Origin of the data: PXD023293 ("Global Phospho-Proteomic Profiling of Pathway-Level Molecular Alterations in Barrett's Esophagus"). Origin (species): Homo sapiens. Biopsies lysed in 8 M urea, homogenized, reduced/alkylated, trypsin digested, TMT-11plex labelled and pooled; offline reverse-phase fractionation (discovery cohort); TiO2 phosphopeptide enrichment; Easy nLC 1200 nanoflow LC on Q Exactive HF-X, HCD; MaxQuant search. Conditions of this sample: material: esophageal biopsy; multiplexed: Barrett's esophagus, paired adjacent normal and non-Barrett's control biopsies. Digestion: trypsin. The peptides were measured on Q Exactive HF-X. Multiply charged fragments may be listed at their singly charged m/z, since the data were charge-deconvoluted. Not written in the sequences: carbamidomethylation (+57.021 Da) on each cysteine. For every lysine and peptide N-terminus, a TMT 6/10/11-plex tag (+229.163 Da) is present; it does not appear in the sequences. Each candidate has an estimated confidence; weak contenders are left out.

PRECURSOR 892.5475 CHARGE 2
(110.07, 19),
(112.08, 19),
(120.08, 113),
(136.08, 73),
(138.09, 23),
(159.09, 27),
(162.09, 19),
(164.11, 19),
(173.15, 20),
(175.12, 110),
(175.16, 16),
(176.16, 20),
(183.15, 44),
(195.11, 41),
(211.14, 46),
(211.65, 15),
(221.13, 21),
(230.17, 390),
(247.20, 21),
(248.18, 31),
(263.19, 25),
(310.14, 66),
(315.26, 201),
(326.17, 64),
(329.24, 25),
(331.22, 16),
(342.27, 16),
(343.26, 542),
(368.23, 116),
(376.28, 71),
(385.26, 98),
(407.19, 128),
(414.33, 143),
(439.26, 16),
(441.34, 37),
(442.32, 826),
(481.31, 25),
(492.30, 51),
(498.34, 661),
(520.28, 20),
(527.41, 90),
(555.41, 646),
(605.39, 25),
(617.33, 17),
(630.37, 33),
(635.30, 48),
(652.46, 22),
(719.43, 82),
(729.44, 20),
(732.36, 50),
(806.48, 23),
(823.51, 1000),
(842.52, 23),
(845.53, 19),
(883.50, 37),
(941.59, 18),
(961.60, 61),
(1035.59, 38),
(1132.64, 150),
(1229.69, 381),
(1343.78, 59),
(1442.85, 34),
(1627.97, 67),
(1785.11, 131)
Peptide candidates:
- LVLPPPDPLDLPLR [99%]
PTMs: only the fixed ones | Chemical formula: C82[13C]4H143N18[15N]O21 | Precursor mass error: -0.3 ppm | Cleavages seen: 9 of 13 | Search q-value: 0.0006 | Observed mass: 1783.080 Da | Residues whose order the peaks leave open: P6-D7, P8-D10, P12-L13
Assigned peaks:
ion	m/z
y7+	823.51
b2+	442.32
y4+	498.34
b3+	555.41
b1+	343.26
tag ion	230.17
y11+	1229.69
a1+	315.26
y10+	1132.64
a2+	414.33
int(PPPD)	407.19
y3-NH3+	368.23
y1+	175.12
y3+	385.26
a3+	527.41
int(PPD)	310.14
int(DPL)	326.17
b7+	961.60
int(PPDPLD)	635.30
int(LP)	211.14
int(LP-CO)	183.15
int(PP)	195.11
y9+	1035.59
y4-NH3+	481.31
y7-NH3+	806.48
b4+	652.46
int(PPDPL)	520.28
int(PPPDPL)	617.33
int(PLDL)	439.26